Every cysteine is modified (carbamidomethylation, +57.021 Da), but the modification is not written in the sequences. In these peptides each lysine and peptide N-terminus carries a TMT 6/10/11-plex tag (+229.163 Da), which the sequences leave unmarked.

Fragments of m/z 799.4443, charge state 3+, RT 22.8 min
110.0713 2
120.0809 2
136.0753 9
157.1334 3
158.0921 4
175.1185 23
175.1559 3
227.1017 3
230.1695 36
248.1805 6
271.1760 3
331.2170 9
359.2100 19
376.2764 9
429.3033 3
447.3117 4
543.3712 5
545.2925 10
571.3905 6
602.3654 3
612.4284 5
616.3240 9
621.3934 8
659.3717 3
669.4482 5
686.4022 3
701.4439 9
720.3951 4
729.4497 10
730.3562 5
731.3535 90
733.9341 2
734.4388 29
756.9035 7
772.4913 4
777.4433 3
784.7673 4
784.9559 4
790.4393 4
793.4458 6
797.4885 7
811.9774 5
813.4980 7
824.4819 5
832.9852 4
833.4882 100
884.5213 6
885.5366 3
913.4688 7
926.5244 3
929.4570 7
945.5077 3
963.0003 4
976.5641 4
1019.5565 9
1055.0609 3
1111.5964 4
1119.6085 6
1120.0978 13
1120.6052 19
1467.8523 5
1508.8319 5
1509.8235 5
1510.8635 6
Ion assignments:
175.1185 y1 +R
571.3905 y5
797.4885 y7 +PE
884.5213 y8 +S
621.3934 y9^2 +K
1467.8523 y11 +PE
734.4388 y11^2
784.9559 y12^2 +T
833.4882 y13^2 +P
926.5244 y15^2 +AD
359.2100 b1 +E
545.2925 b2 +W
616.3240 b3 +A
731.3535 b4 +D
929.4570 b6 +PT
756.9035 b9^2 +PEK
913.4688 b12^2 +SPE
963.0003 b13^2 +V
1019.5565 b14^2 +L
1055.0609 b15^2 +A
1111.5964 b16^2 +I
158.0921 y1-17
271.1760 y2-17
824.4819 y13-18^2
331.2170 a1
793.4458 p-18^3
227.1017 internal PE
230.1695 whole tag
Possible sequences: {"EWADPTPEKSPEVLAIR": 0.99}
Modifications: only the fixed ones
Theoretical neutral mass: 2395.3153 Da
Matched intensity: 69%
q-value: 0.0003
Neutral mass: 2395.311 Da
Residues the ladder does not order: P7-E8, P11-E12

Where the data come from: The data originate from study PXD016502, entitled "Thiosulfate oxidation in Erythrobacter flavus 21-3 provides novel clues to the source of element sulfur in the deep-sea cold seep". Organism of origin: Qipengyuania flava. Cells lysed in 8 M urea with sonication, reduced, alkylated and digested with trypsin; TMT labelled; high-pH reversed-phase fractionation into 18 fractions; nanoLC-MS/MS on a Q Exactive Plus with an EASY-nLC 1000. The sample: strain: 21-3; genome: CP032228; material: cells; genotype: wild type; medium: 2216E marine broth in artificial seawater. Enzyme used for proteolysis: trypsin. Instrument: Q Exactive Plus, HCD.